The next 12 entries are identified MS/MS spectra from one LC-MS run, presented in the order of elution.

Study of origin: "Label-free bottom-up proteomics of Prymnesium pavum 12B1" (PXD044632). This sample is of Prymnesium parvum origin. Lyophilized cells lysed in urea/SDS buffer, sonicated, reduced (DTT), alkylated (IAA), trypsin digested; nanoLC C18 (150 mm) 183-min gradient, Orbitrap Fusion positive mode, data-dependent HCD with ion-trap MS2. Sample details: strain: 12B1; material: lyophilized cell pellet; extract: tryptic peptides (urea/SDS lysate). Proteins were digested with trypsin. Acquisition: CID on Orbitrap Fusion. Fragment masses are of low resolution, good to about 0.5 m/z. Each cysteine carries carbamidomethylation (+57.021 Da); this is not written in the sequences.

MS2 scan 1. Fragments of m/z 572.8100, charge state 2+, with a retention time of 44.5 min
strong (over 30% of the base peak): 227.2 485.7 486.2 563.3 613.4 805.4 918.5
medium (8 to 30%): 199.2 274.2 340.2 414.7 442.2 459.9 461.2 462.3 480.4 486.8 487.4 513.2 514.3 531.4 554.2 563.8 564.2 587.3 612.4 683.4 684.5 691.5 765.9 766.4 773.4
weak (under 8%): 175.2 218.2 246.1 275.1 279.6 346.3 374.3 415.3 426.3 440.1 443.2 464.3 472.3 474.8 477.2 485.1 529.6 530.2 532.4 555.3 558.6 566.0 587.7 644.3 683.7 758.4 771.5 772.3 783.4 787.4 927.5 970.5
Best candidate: LLLNQTDEAK (confidence 0.99)
Mass error: -7.1 ppm
Share of listed intensity explained: 37%
Neutral mass: 1143.605 Da
What each peak is: 199.2 a2 | 218.2 y2 | 227.2 b2 | 340.2 b3 | 346.3 y6(2+) | 426.3 a4 | 459.9 y8(2+) | 462.3 y4 | 563.3 y5 | 563.8 parent-18(2+) | 683.4 b6 | 691.5 y6 | 787.4 y7-18 | 805.4 y7 | 918.5 y8 | 927.5 b8 | 970.5 a9

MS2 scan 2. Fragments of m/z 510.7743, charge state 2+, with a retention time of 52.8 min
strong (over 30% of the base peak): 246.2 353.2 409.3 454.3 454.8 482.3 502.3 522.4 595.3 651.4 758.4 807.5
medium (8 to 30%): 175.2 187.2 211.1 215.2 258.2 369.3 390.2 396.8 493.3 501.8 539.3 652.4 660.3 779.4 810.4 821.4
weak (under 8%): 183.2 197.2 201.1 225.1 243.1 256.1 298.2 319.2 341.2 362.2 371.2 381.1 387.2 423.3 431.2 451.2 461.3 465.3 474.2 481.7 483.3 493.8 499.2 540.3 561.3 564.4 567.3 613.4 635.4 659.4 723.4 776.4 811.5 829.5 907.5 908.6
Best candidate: IPSALGYGSR (confidence 0.99)
Mass error: -5.8 ppm
Share of listed intensity explained: 32%
Neutral mass: 1019.534 Da
What each peak is: 175.2 y1 | 183.2 a2 | 211.1 b2 | 298.2 b3 | 319.2 y3 | 341.2 a4 | 362.2 y7(2+) | 369.3 b4 | 396.8 y8-18(2+) | 454.3 y9(2+) | 482.3 y4 | 483.3 y4+i | 501.8 parent-18(2+) | 539.3 y5 or b6 | 635.4 y6-17 | 652.4 y6 | 723.4 y7 | 810.4 y8 | 811.5 y8+i | 907.5 y9 | 908.6 y9+i

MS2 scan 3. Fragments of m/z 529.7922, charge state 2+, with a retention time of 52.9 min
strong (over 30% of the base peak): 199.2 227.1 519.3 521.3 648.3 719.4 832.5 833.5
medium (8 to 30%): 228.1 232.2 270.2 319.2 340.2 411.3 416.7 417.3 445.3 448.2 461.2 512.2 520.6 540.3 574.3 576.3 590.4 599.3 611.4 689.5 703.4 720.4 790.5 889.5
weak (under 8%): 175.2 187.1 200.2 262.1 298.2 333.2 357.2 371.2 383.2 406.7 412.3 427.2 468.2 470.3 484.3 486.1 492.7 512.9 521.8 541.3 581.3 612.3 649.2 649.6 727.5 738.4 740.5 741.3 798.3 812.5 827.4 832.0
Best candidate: LILAEAESGR (confidence 0.99)
Mass error: -6.5 ppm
Share of listed intensity explained: 60%
Neutral mass: 1057.570 Da
What each peak is: 175.2 y1 | 199.2 a2 | 227.1 b2 | 232.2 y2 | 319.2 y3 | 340.2 b3 | 411.3 b4 | 412.3 b4+i | 416.7 y8(2+) | 448.2 y4 | 519.3 y5 | 520.6 parent-18(2+) | 540.3 b5 | 541.3 b5+i | 611.4 b6 | 612.3 b6+i | 648.3 y6 | 649.2 y6+i | 719.4 y7 | 720.4 y7+i | 740.5 b7 | 827.4 b8 | 832.5 y8 | 833.5 y8+i

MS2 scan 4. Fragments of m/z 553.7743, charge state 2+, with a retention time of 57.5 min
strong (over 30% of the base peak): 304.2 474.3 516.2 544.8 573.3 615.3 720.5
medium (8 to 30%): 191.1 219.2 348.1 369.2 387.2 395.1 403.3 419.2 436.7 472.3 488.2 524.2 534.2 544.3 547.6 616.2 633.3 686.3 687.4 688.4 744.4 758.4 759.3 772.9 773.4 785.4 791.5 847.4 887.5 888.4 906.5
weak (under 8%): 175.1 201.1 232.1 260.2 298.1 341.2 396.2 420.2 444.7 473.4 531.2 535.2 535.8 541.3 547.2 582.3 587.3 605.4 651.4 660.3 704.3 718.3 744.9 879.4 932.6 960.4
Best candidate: EADAFVAVER (confidence 0.99)
Mass error: -5.7 ppm
Share of listed intensity explained: 57%
Neutral mass: 1105.534 Da
What each peak is: 175.1 y1 | 201.1 b2 | 298.1 b3-18 | 304.2 y2 | 369.2 b4-18 | 387.2 b4 | 403.3 y3 | 474.3 y4 | 516.2 b5-18 | 534.2 b5 | 535.2 b5+i | 544.8 parent-18(2+) | 573.3 y5 | 605.4 a6 | 615.3 b6-18 | 616.2 b6-18+i | 633.3 b6 | 686.3 b7-18 | 704.3 b7 | 720.5 y6 | 785.4 b8-18 | 791.5 y7 | 906.5 y8 | 932.6 b9 | 960.4 y9-17

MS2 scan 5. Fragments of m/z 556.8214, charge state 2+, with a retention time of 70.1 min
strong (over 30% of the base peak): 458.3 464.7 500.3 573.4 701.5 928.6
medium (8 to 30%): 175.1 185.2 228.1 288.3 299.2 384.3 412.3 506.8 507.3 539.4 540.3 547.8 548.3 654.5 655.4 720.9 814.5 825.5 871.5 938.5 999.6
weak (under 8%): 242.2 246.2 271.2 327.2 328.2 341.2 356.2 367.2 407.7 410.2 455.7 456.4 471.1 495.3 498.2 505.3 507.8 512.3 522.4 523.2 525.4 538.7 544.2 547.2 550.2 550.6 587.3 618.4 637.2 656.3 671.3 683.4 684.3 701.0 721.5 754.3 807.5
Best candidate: LAGGLQDGLIR (confidence 0.99)
Mass error: -6.0 ppm
Share of listed intensity explained: 74%
Neutral mass: 1111.628 Da
What each peak is: 175.1 y1 | 185.2 b2 | 242.2 b3 | 288.3 y2 | 299.2 b4 | 384.3 y3-17 or a5 | 407.7 y7(2+) | 412.3 b5 | 458.3 y4 | 464.7 y9(2+) | 500.3 y10(2+) | 522.4 b6-18 | 540.3 b6 | 547.8 parent-18(2+) | 573.4 y5 | 655.4 b7 | 656.3 b7+i | 683.4 y6-18 | 701.5 y6 | 807.5 b9-18 | 814.5 y7 | 825.5 b9 | 871.5 y8 | 928.6 y9 | 938.5 b10 | 999.6 y10

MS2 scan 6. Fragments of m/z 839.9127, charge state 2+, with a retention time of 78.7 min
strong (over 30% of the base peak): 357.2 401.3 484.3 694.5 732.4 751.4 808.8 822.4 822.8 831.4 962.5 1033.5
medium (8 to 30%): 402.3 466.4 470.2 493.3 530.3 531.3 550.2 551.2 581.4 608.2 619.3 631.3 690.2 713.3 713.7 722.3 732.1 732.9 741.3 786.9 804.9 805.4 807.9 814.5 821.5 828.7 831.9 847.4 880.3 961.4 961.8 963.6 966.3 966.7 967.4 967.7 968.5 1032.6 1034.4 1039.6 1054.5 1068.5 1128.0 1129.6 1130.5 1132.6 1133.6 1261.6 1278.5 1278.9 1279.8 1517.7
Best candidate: YSLALVADQSTEPER (confidence 0.90)
Mass error: -6.0 ppm
Share of listed intensity explained: 15%
Neutral mass: 1677.811 Da
What each peak is: 401.3 y3 | 402.3 y3+i | 530.3 y4 or b5-18 | 619.3 a6 | 631.3 y5 | 961.4 y8 or b9 | 1032.6 y9 | 1132.6 b11-17 | 1133.6 b11-17+i | 1261.6 b12-17 | 1278.5 b12

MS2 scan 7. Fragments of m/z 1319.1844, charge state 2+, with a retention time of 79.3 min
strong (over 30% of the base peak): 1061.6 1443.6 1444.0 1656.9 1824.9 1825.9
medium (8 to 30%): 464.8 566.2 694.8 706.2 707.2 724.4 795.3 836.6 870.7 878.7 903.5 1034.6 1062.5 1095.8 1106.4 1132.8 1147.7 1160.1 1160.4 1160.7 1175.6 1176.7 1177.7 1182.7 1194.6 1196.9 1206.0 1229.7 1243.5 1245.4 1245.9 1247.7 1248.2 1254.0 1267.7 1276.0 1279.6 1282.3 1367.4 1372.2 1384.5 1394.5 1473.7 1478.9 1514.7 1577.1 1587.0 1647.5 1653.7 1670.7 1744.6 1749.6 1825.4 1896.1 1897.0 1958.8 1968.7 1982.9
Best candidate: GVVASVAASAPAAAAPVSVGTPTTEEQAK (confidence 0.90)
Mass error: -4.4 ppm
Share of listed intensity explained: 43%
Neutral mass: 2636.354 Da
What each peak is: 566.2 b7-18 | 724.4 b9-18 | 795.3 b10-18 | 903.5 y8 | 1034.6 b13-18 | 1061.6 y10 | 1062.5 y10+i | 1160.4 y11 | 1176.7 b15-18 | 1177.7 b15-18+i | 1194.6 b15 | 1229.7 y12-18 | 1247.7 y12 | 1444.0 y14 | 1514.7 y15 | 1577.1 b19 | 1656.9 y17 | 1824.9 y19 | 1896.1 y20 | 1982.9 y21

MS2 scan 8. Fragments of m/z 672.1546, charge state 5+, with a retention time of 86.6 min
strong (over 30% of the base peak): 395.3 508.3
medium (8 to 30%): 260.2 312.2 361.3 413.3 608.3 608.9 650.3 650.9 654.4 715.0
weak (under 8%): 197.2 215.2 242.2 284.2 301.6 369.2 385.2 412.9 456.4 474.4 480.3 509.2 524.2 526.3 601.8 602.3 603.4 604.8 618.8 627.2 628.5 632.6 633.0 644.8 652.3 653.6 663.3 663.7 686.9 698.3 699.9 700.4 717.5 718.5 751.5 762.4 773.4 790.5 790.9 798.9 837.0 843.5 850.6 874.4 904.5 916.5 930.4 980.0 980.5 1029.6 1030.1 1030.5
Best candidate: TPLPDQVVIHDPKEELFVPPTTSVDPTKEK (confidence 0.90)
Mass error: -5.5 ppm
Share of listed intensity explained: 22%
Neutral mass: 3355.737 Da
What each peak is: 284.2 a3 | 301.6 y5(2+) | 312.2 b3 | 602.3 y5 | 603.4 y5+i | 608.3 b11(2+) | 650.3 y12(2+) | 652.3 b6 | 715.0 y19(3+) | 717.5 y6 | 718.5 y6+i | 798.9 y21(3+) | 980.0 b17(2+) | 1029.6 b18(2+)

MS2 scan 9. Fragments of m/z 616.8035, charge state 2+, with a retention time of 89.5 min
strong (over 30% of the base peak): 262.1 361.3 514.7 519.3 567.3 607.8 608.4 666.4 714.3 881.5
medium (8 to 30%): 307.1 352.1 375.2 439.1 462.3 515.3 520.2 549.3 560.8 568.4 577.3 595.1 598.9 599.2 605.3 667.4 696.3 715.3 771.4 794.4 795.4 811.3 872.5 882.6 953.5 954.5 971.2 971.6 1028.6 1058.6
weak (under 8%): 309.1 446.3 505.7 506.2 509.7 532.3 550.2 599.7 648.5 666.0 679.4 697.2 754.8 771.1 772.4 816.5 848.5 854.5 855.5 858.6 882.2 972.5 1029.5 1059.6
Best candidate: GFFSQFGTVSR (confidence 0.99)
Mass error: -5.0 ppm
Share of listed intensity explained: 73%
Neutral mass: 1231.592 Da
What each peak is: 262.1 y2 | 352.1 b3 | 361.3 y3 | 439.1 b4 | 462.3 y4 | 514.7 y9(2+) | 519.3 y5 | 520.2 y5+i | 549.3 b5-18 | 567.3 b5 | 568.4 b5+i | 607.8 parent-18(2+) | 648.5 y6-18 | 666.4 y6 | 667.4 y6+i | 696.3 b6-18 | 714.3 b6 | 715.3 b6+i | 771.4 b7 | 772.4 b7+i | 794.4 y7 | 795.4 y7+i | 854.5 b8-18 | 855.5 b8-17 | 872.5 b8 | 881.5 y8 | 953.5 b9-18 | 954.5 b9-18+i | 971.6 b9 | 972.5 b9+i | 1028.6 y9 | 1029.5 y9+i | 1058.6 b10 | 1059.6 b10+i

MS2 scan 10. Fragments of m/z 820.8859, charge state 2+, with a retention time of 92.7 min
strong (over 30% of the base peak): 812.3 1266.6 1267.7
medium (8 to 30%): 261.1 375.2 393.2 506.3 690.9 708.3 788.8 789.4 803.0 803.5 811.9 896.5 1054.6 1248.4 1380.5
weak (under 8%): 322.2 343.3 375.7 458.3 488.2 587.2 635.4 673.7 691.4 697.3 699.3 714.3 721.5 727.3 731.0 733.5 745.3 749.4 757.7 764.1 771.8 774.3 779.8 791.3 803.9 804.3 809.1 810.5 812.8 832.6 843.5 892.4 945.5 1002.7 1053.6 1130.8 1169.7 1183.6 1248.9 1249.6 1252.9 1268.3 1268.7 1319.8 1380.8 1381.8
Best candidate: M[Oxidation]INPDGTFNELAFR (confidence 0.99)
Mass error: -5.6 ppm
Share of listed intensity explained: 58%
Neutral mass: 1639.757 Da
What each peak is: 261.1 b2 | 322.2 y2 | 375.2 b3 | 393.2 y3 | 488.2 y4-18 | 506.3 y4 | 587.2 b5 | 635.4 y5 | 690.9 y12(2+) | 727.3 b7-18 | 745.3 b7 | 749.4 y6 | 812.3 parent-18(2+) | 892.4 b8 | 896.5 y7 | 1054.6 y9 | 1169.7 y10 | 1248.4 b11 | 1266.6 y11 | 1267.7 y11+i | 1380.5 y12

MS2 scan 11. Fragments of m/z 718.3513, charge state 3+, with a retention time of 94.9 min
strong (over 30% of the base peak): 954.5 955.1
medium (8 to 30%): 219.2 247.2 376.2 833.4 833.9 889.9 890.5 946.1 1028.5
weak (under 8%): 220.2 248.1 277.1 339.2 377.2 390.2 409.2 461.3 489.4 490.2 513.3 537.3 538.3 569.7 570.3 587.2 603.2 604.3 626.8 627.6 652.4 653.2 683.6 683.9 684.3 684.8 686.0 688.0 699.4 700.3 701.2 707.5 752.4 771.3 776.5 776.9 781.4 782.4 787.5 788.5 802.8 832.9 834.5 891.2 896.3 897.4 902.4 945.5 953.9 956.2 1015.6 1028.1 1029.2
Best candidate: VFEINLADLNKDEDQAYR (confidence 0.99)
Mass error: -5.4 ppm
Share of listed intensity explained: 31%
Neutral mass: 2152.032 Da
What each peak is: 219.2 a2 | 247.2 b2 | 376.2 b3 | 377.2 b3+i | 489.4 b4 | 537.3 y4 | 652.4 y5 | 683.9 y11(2+) | 699.4 b6-17 | 781.4 y6 | 787.5 b7 | 832.9 y14(2+) | 889.9 y15(2+) | 896.3 y7 | 902.4 b8 | 954.5 y16(2+) | 1015.6 b9

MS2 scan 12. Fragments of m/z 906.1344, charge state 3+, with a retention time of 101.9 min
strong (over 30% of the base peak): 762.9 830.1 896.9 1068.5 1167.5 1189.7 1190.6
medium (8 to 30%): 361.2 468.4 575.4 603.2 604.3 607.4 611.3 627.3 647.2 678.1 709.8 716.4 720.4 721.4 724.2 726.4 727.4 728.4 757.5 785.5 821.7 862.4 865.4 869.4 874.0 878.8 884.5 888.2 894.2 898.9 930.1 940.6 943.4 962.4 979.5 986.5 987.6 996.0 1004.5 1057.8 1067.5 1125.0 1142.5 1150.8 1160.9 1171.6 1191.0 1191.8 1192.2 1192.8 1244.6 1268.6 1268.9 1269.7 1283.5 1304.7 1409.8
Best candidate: IDPAALQQAAGGVPVHDDVEVIAFQR (confidence 0.90)
Mass error: -6.1 ppm
Share of listed intensity explained: 16%
Neutral mass: 2715.381 Da
What each peak is: 468.4 b5 | 716.4 y6-17 | 762.9 y13(2+) | 878.8 b18(2+) | 940.6 y18(2+) | 979.5 b10 | 1068.5 y20(2+) | 1160.9 y22(2+) | 1192.8 b13 | 1409.8 y12-18